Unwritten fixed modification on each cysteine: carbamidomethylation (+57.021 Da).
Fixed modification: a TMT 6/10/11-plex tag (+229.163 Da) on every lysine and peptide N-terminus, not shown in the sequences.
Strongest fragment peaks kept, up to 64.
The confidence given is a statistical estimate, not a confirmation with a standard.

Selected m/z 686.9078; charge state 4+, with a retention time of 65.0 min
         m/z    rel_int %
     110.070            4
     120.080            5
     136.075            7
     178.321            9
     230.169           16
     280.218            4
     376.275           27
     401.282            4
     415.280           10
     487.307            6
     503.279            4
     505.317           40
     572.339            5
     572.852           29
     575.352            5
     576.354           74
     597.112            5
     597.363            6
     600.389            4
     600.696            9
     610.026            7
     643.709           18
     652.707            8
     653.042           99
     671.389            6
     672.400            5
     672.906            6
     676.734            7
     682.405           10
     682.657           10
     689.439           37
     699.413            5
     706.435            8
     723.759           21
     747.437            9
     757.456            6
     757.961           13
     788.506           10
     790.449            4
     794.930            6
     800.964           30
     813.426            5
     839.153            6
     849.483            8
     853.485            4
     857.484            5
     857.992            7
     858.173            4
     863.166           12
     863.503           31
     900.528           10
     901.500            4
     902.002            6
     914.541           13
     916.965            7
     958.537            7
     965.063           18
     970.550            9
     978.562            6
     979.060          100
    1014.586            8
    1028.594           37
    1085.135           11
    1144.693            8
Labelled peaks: {"tag ion": 230.169, "y1": 376.275, "b3^2": 415.280, "y2-H2O": 487.307, "y2": 505.317, "b6^2": 572.852, "y3": 576.354, "b13^3": 610.026, "b14^3": 653.042, "p-H2O^4": 682.405, "p-NH3^4": 682.657, "y4": 689.439, "b8-NH3^2": 699.413, "b16^3": 723.759, "b17^3": 747.437, "b9^2": 757.456, "y5": 788.506, "b18^3": 790.449, "b12-NH3^2": 849.483, "b12^2": 857.992, "y6-NH3": 900.528, "y15^2": 902.002, "b13^2": 914.541, "y16^2": 958.537, "b14-NH3^2": 970.550, "b14^2": 979.060, "b15^2": 1028.594, "b16^2": 1085.135, "b6": 1144.693}
Putative peptide: KLELSDNRVSGGLEVLAEK
Chance of being right: 98%
Molecular formula: C112[13C]12H213N28[15N]3O37 | Calculated monoisotopic mass: 2743.6052 Da | Error: -1.1 ppm | Share of listed intensity explained: 69% | From protein: Acidic leucine-rich nuclear phosphoprotein 32 family member A (ANP32A, P39687) | Precursor neutral mass: 2743.602 Da

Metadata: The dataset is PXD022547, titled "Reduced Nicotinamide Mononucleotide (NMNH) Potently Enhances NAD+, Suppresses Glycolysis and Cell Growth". The biological material was derived from Homo sapiens. Sample conditions: material: cultured cells. Enzymatic digestion was performed using trypsin. Instrument and fragmentation method: Orbitrap Fusion Lumos, HCD.